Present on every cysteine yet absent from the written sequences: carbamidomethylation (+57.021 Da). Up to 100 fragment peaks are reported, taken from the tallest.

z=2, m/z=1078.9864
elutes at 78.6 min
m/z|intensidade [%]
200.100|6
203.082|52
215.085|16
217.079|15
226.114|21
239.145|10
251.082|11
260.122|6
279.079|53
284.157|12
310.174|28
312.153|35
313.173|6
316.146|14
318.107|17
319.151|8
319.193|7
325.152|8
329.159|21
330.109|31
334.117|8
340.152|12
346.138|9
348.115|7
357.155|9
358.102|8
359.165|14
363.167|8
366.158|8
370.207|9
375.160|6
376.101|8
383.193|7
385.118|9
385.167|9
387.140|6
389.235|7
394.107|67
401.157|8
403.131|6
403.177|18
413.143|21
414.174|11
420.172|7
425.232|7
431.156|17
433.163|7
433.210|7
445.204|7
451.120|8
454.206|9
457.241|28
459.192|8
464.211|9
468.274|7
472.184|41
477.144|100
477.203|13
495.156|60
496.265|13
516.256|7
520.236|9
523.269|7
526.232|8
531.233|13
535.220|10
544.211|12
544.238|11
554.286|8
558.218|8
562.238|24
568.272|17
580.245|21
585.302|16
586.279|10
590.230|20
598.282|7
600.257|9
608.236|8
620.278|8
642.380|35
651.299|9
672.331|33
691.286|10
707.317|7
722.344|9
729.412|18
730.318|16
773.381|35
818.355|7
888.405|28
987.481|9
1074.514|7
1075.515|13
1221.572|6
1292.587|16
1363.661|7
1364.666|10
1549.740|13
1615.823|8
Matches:
  M[Oxidation]MDTIWAAFSVDTSQFYK, low
  MM[Oxidation]DTIWAAFSVDTSQFYK, very low
Positional isomers that this scan does not fully resolve.
Protein match: Head-tail connector protein (gp30, A9J7B4)
Observed mass: 2155.958 Da
Peak identities, taking the likeliest candidate:
m/z 215.09: b2-64
m/z 251.08: a2
m/z 279.08: b2
m/z 310.17: y2
m/z 329.16: int WAA
m/z 330.11: b3-64
m/z 363.17: int SQF
m/z 376.10: b3-18
m/z 394.11: b3
m/z 431.16: b4-64
m/z 457.24: y3
m/z 464.21: int TSQF
m/z 477.14: b4-18
m/z 495.16: b4
m/z 544.24: b5-64
m/z 568.27: y4-17
m/z 580.25: a5
m/z 585.30: y4
m/z 590.23: b5-18
m/z 608.24: b5
m/z 672.33: y5
m/z 730.32: b6-64
m/z 773.38: y6
m/z 888.41: y7
m/z 987.48: y8
m/z 1074.51: y9
m/z 1221.57: y10
m/z 1292.59: y11
m/z 1363.66: y12
m/z 1364.67: y12+i
m/z 1549.74: y13

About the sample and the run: The biological material was derived from Pseudomonas phage LUZ19. The protease used was trypsin. Acquisition was done on impact II.